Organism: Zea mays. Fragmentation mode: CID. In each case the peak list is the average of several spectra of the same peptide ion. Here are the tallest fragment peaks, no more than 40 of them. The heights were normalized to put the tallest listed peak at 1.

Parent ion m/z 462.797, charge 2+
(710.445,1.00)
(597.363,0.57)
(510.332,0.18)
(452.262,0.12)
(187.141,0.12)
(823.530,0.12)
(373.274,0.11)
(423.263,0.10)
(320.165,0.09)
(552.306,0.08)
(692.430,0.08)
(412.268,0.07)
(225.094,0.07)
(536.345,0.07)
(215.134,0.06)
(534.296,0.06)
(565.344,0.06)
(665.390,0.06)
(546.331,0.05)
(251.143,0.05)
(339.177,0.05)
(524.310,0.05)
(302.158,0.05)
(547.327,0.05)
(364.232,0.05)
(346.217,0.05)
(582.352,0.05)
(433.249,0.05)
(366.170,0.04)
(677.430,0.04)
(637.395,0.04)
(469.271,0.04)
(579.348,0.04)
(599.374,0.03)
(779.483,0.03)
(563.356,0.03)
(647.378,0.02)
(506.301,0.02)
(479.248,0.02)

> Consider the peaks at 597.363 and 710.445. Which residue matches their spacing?
The distance between the peaks is 113.082, which fits the residue mass of leucine or isoleucine (L/I), 113.084.

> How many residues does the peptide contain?
8 residues in total.

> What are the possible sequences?
* TLLSHLLK 99%

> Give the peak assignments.
- 187.141: a2
- 215.134: b2
- 225.094: int SH
- 251.143: int HL
- 364.232: int HLL
- 373.274: y3
- 412.268: y7 2+
- 510.332: y4
- 524.310: a5
- 534.296: b5-H2O
- 552.306: b5
- 579.348: y5-H2O
- 597.363: y5
- 637.395: a6
- 647.378: b6-H2O
- 665.390: b6
- 692.430: y6-H2O
- 710.445: y6
- 823.530: y7

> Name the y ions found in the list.
y3, y4, y5, y6 and y7.

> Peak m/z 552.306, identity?
Peak at m/z 552.306, assigned b5: the first 5 residues (TLLSH), charge 1+.